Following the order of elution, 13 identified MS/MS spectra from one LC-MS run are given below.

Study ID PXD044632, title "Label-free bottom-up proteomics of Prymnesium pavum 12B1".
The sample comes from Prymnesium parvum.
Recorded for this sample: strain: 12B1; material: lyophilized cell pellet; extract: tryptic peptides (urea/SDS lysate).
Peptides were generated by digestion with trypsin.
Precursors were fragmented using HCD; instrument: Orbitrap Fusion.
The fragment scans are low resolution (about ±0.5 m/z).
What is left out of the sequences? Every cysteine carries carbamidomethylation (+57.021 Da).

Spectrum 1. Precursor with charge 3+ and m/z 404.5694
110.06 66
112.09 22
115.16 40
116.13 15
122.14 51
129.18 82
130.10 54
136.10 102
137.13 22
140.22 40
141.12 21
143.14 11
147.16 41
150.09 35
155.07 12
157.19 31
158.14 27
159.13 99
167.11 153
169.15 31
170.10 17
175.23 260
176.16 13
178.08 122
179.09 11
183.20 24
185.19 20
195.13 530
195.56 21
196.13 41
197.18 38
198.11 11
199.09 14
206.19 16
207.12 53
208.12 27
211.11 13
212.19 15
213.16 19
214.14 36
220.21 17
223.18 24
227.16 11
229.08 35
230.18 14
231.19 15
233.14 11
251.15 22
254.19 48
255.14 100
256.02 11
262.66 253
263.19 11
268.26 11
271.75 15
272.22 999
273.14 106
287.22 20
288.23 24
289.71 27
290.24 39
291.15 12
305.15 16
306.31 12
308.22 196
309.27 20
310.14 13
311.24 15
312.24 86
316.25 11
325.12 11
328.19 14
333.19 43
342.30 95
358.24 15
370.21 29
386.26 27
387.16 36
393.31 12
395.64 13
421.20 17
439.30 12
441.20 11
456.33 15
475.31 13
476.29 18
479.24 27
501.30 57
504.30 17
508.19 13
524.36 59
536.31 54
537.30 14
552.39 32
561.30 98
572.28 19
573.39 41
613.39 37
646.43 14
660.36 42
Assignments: 147.16: y1+ +K, 333.19: y2+ +W, 167.11: y2++, 561.30: y5+ +GGN, 660.36: y6+ +V, 214.14: b2+ +GR, 342.30: b3+ +K, 552.39: b5+ +PI, 129.18: y1-H2O+, 272.22: y5-H2O++, 159.13: immonium W
Shortlist:
1) GRKPIVGGNWK (confidence 0.99)

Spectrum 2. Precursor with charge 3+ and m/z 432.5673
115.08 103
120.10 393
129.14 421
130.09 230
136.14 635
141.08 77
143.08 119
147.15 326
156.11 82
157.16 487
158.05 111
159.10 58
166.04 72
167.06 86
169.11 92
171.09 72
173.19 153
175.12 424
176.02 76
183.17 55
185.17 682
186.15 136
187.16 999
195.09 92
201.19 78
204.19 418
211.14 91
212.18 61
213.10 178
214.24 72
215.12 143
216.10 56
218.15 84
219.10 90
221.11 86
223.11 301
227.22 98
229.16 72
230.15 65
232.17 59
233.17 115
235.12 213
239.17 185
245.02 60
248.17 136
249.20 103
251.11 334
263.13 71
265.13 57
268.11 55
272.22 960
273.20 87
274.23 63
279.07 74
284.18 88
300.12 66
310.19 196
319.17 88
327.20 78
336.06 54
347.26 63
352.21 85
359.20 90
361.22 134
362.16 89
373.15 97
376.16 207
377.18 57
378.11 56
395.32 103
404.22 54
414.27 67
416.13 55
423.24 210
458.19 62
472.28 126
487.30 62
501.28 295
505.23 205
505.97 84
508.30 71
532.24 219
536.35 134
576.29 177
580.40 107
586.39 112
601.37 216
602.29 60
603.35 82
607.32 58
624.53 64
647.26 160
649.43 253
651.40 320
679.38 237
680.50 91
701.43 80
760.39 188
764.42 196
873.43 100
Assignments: 147.15: y1+ +K, 204.19: y2+ +G, 319.17: y3+ +D, 376.16: y4+ +G, 505.23: y5+ +E, 576.29: y6+ +A, 647.26: y7+ +A, 760.39: y8+ +L, 873.43: y9+ +I, 505.97: y10++ +H, 185.17: b2+ +LA, 423.24: b4+ +TH, 536.35: b5+ +I, 649.43: b6+ +L, 361.22: b7++ +A, 129.14: y1-H2O+, 187.16: y2-NH3+, 359.20: y4-NH3+, 487.30: y5-H2O+, 157.16: a2+, 508.30: a5+, 377.18: y4+ 13C
Shortlist:
1) LATHILAAEGDGK (confidence 0.99)

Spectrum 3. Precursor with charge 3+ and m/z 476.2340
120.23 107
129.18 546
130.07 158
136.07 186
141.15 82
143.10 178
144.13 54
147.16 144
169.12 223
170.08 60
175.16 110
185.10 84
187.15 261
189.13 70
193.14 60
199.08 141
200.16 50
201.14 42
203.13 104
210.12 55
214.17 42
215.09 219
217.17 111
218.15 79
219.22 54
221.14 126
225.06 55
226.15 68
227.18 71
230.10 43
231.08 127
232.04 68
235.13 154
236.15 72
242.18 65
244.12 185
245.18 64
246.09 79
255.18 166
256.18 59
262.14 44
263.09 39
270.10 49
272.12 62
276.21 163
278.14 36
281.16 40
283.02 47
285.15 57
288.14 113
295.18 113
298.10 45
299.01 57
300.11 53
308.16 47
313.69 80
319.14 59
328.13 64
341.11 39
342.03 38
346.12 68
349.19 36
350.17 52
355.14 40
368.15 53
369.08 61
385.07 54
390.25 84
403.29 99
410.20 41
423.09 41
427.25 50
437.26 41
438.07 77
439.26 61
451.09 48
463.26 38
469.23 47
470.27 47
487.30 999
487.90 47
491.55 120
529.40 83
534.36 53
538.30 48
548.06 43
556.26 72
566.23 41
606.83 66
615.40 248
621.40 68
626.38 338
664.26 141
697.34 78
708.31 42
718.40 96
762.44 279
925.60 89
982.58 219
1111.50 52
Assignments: 175.16: y1+ +R, 319.14: y3+ +SG, 390.25: y4+ +A, 487.30: y5+ +P, 244.12: y5++, 615.40: y6+ +K, 762.44: y7+ +F, 255.18: y7+++, 925.60: y8+ +Y, 463.26: y8++, 982.58: y9+ +G, 1111.50: y10+ +E, 556.26: y10++, 606.83: y11++ +T, 664.26: y12++ +D, 215.09: b2+ +VD, 626.38: b12++, 214.17: y2-H2O+, 469.23: y5-H2O+, 427.25: b4-H2O+, 187.15: a2+, 288.14: a3+, 120.23: immonium F, 136.07: immonium Y
Shortlist:
1) VDTEGYFKPASGR (confidence 0.99)

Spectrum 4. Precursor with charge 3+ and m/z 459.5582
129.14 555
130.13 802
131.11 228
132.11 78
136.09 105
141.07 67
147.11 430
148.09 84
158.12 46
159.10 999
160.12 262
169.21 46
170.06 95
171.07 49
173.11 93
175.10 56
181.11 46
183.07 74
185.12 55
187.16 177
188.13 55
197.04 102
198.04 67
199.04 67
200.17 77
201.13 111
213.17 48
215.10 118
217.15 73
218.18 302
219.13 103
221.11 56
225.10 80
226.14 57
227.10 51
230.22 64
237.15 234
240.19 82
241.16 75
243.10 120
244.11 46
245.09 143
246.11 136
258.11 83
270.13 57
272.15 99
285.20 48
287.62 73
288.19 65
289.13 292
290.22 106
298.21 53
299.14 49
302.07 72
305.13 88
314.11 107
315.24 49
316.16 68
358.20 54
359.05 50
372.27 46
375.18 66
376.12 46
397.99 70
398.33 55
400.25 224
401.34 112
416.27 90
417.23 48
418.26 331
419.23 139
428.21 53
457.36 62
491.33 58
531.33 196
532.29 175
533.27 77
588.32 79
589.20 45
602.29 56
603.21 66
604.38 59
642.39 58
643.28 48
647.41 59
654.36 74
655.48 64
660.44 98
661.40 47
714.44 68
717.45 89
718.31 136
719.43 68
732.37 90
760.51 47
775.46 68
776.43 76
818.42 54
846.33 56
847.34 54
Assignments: 147.11: y1+ +K, 218.18: y2+ +A, 289.13: y3+ +A, 418.26: y4+ +E, 531.33: y5+ +I, 660.44: y6+ +E, 775.46: y7+ +D, 258.11: b2+ +KE, 416.27: b4+ +GT, 602.29: b5+ +W, 717.45: b6+ +D, 846.33: b7+ +E, 129.14: y1-H2O+, 201.13: y2-NH3+, 272.15: y3-NH3+, 400.25: y4-H2O+, 240.19: b2-H2O+, 159.10: immonium W, 661.40: y6+ 13C
Shortlist:
1) KEGTWDEIEAAK (confidence 0.99)

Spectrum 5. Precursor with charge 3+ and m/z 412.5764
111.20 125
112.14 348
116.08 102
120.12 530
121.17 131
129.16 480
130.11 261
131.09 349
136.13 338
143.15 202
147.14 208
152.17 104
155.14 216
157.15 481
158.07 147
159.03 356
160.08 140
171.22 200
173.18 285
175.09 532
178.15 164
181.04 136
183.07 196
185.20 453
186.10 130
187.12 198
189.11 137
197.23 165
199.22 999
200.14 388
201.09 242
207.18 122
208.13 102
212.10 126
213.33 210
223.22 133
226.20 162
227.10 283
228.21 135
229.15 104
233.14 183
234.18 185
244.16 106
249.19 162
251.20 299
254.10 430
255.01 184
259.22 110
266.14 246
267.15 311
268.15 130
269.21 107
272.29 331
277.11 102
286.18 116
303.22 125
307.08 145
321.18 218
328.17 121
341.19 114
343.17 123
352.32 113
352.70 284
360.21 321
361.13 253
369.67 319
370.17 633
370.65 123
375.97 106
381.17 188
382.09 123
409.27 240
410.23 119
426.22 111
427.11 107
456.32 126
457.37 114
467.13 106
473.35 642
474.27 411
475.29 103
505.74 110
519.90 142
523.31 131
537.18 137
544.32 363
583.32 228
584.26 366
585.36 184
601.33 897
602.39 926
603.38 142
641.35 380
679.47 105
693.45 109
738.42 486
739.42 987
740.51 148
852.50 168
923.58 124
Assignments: 175.09: y1+ +R, 303.22: y2+ +Q, 360.21: y3+ +G, 473.35: y4+ +L, 601.33: y5+ +Q, 738.42: y6+ +H, 370.17: y6++, 426.22: y7++ +L, 227.10: b2+ +IL, 157.15: y1-H2O+, 343.17: y3-NH3+, 199.22: a2+, 286.18: a3+ or y2-NH3+
Shortlist:
1) ILSALHQLGQR (confidence 0.99)

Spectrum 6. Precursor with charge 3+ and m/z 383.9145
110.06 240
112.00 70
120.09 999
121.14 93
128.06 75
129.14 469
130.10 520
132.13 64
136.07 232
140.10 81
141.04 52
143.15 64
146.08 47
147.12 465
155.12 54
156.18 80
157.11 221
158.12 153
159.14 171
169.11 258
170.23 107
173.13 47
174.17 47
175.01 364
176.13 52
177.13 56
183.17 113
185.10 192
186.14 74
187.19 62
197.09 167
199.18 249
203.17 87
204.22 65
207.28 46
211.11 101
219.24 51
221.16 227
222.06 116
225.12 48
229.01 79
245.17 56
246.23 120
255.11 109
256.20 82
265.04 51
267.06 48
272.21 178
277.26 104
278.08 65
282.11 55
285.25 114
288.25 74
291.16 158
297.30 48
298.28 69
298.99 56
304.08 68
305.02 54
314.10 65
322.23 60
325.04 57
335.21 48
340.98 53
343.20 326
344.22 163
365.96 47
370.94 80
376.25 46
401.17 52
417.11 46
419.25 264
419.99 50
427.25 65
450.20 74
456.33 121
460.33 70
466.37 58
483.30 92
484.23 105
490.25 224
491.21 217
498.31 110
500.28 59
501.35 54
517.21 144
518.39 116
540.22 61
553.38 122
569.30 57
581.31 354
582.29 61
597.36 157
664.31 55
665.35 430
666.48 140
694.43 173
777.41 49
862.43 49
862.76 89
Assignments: 147.12: y1+ +K, 246.23: y2+ +V, 343.20: y3+ +P, 456.33: y4+ +I, 553.38: y5+ +P, 277.26: y5++, 498.31: b4+, 597.36: b5+ +V, 694.43: b6+ +P, 129.14: y1-H2O+, 130.10: y1-NH3+, 199.18: a2+
Shortlist:
1) LIDRVPIPVK (confidence 0.99)

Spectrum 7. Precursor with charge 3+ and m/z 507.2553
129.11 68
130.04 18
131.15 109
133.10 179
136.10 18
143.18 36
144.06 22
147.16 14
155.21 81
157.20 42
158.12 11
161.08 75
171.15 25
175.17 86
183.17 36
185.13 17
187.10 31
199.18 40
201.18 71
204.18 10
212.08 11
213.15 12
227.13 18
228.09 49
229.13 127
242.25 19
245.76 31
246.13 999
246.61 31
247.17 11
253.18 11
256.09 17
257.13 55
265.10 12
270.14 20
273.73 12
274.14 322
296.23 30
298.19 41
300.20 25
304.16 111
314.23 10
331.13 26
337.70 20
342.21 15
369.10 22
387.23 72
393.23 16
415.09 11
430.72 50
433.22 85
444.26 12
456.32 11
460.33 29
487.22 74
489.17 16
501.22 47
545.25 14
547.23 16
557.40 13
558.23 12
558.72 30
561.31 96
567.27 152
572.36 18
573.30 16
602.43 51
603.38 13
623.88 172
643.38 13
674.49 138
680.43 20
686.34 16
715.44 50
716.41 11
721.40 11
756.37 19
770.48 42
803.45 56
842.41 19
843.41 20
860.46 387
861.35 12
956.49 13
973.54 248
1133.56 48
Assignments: 175.17: y1+ +R, 304.16: y2+ +E, 433.22: y3+ +E, 561.31: y4+ +K, 674.49: y5+ +L, 337.70: y5++, 803.45: y6+ +E, 860.46: y7+ +G, 430.72: y7++, 973.54: y8+ +I, 487.22: y8++, 1133.56: y9+ +C, 567.27: y9++, 623.88: y10++ +L, 274.14: b2+ +CI, 387.23: b3+ +L, 157.20: y1-H2O+, 133.10: a1+, 246.13: a2+, 861.35: y7+ 13C
Shortlist:
1) CILCIGELKEER (confidence 0.99)

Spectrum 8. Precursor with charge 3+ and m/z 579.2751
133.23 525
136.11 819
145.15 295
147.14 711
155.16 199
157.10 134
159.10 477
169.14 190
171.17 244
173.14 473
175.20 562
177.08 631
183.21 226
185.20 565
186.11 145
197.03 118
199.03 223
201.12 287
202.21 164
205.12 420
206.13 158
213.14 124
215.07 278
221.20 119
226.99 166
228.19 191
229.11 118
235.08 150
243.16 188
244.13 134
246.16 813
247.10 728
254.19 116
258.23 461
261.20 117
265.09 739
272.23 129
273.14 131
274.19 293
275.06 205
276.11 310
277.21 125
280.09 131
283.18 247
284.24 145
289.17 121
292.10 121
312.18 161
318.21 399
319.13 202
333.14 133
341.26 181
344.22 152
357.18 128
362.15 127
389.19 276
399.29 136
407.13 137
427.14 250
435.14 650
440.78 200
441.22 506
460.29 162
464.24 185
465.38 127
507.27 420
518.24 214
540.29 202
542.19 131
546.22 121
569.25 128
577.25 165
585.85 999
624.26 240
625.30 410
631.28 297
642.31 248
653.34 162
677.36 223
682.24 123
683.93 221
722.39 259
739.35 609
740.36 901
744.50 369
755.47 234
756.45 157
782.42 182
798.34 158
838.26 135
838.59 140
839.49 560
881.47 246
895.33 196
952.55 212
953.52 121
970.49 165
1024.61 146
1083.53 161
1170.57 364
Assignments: 147.14: y1+ +K, 276.11: y2+ +E, 389.19: y3+ +L, 518.24: y4+ +E, 631.28: y5+ +L, 744.50: y6+ +I, 881.47: y7+ +H, 441.22: y7++, 1083.53: y9+ +SD, 1170.57: y10+ +S, 585.85: y10++, 642.31: y11++ +I, 653.34: b5+, 740.36: b6+ +S, 435.14: b3-H2O+, 265.09: a2+, 136.11: immonium Y
Shortlist:
1) EYCISSDHILELEK (confidence 0.99)

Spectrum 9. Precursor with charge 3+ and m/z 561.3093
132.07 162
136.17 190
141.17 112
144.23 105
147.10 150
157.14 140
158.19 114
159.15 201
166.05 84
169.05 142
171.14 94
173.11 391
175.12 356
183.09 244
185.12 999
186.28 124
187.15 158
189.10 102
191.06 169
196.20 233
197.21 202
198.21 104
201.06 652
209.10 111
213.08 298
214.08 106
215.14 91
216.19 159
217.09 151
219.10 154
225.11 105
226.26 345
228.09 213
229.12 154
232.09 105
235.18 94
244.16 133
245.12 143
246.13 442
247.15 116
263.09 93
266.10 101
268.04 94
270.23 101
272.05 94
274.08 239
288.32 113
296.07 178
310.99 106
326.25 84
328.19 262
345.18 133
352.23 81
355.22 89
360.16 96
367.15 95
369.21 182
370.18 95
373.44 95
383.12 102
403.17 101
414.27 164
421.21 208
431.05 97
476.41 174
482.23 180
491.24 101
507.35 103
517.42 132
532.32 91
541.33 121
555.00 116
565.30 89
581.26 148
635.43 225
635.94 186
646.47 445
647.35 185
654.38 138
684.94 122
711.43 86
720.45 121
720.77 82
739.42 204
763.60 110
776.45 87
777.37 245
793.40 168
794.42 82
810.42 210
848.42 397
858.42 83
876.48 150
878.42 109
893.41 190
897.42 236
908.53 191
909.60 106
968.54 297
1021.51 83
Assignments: 175.12: y1+ +R, 369.21: y3+ +GH, 185.12: y3++, 482.23: y4+ +I, 581.26: y5+ +V, 739.42: y7+ +GT, 810.42: y8+ +A, 897.42: y9+ +S, 968.54: y10+ +A, 541.33: y11++ +L, 684.94: y14++ +STV, 201.06: b2+ +EA, 183.09: b2-H2O+, 173.11: a2+
Shortlist:
1) EAISTVLASAGTVIGHR (confidence 0.99)

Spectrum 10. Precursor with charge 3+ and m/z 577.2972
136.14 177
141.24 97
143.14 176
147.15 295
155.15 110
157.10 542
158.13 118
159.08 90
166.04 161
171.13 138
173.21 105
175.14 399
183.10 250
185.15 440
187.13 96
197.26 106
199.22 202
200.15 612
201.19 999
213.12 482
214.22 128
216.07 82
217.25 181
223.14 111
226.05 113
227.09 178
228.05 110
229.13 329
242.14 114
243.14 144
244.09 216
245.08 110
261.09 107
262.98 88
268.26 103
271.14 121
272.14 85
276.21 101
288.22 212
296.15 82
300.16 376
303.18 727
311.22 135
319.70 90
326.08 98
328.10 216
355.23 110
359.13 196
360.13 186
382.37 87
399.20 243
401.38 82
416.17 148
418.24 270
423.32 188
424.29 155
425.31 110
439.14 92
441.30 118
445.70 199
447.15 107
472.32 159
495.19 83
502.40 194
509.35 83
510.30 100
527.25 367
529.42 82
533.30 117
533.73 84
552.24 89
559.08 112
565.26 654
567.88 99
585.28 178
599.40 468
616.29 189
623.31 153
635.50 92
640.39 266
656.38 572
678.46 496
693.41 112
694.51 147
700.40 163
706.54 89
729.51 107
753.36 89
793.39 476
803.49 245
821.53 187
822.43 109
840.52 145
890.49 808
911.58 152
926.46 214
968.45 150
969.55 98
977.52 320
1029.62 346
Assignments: 175.14: y1+ +R, 303.18: y3+ +GA, 418.24: y4+ +D, 565.26: y5+ +F, 678.46: y6+ +I, 793.39: y7+ +D, 890.49: y8+ +P, 445.70: y8++, 977.52: y9+ +S, 200.15: b2+ +AQ, 271.14: b3+ +A, 399.20: b4+ +Q, 527.25: b5+ +Q, 640.39: b6+ +I, 753.36: b7+ +L, 840.52: b8+ +S, 157.10: y1-H2O+, 229.13: y2-NH3+, 183.10: b2-NH3+, 510.30: b5-NH3+, 623.31: b6-NH3+, 243.14: a3+
Shortlist:
1) AQAQQILSPDIFDGAR (confidence 0.99)

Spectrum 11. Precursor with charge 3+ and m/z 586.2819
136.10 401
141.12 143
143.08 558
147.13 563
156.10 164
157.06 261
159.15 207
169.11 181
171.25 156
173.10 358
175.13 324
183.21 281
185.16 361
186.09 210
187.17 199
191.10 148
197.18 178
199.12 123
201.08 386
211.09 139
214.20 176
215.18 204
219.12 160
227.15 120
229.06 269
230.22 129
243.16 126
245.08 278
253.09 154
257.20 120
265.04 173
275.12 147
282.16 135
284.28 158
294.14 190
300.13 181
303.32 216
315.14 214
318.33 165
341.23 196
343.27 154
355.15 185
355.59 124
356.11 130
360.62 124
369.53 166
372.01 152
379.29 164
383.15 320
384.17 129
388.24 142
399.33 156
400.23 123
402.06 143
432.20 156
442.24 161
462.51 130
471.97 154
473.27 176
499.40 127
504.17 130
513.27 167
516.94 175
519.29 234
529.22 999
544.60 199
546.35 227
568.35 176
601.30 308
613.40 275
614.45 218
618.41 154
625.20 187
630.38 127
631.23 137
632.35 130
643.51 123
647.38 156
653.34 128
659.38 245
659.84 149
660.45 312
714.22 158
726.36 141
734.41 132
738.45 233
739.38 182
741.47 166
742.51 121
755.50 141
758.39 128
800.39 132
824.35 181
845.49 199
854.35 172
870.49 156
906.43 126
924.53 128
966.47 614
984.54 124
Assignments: 147.13: y1+ +K, 303.32: y3+ +GV, 432.20: y4+ +E, 529.22: y5+ +P, 660.45: y6+ +M, 906.43: y8+ +DM, 758.39: y13++, 143.08: b2+ +AA, 625.20: b6+, 738.45: b7+ +I, 966.47: b9+ +LD, 214.20: a3+
Shortlist:
1) AAVMHDILDMMPEGVK (confidence 0.99)

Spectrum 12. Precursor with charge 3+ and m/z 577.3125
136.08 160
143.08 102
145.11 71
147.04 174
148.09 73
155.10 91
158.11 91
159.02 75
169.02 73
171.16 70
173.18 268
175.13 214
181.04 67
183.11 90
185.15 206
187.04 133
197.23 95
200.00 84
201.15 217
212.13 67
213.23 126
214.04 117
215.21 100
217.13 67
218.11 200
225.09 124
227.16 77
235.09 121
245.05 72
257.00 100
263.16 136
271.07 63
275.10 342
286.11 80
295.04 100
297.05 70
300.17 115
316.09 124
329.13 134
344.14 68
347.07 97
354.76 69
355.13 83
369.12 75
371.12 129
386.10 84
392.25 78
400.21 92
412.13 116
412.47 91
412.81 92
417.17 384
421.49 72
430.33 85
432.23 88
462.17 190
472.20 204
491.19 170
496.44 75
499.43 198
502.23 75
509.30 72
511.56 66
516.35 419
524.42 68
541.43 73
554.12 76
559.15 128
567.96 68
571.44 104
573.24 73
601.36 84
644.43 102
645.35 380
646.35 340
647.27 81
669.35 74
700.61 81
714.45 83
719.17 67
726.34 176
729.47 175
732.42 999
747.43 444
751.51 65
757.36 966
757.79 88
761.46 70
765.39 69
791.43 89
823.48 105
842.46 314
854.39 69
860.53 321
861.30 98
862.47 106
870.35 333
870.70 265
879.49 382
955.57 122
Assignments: 147.04: y1+ +K, 218.11: y2+ +A, 347.07: y3+ +E, 462.17: y4+ +D, 646.35: y6+ +AI, 747.43: y7+ +T, 860.53: y8+ +L, 472.20: b4+, 286.11: b5++ +V, 757.36: b7+ +EG, 870.35: b8+ +I, 329.13: y3-H2O+ or a3+, 647.27: y6+ 13C
Shortlist:
1) LRSDVEGILTAIDEAK (confidence 0.99)

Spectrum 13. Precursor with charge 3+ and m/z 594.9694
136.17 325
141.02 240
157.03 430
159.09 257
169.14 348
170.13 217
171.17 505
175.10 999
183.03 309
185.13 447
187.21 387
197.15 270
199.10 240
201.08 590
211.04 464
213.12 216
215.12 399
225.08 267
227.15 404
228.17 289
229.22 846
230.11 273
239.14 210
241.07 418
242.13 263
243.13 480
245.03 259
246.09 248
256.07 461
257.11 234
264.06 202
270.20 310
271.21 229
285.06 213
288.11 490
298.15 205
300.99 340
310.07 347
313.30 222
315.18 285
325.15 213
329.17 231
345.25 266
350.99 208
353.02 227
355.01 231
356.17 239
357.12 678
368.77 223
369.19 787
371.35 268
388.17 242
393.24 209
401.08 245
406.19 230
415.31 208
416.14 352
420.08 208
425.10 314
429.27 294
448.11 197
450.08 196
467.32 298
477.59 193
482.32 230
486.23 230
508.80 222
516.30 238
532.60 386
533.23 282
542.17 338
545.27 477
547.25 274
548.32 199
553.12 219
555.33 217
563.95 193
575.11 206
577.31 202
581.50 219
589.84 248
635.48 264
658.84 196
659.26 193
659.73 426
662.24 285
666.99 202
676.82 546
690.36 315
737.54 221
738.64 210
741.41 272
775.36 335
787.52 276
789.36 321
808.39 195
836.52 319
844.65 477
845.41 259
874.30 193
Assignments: 175.10: y1+ +R, 345.25: y3+ +AV, 416.14: y4+ +A, 545.27: y5+ +E, 787.52: y7+ +EL, 157.03: b2+ +GV, 808.39: b9+, 256.07: b3+ or y2-H2O+
Shortlist:
1) GVVEPPSAAMGELEAAVR (confidence 0.90)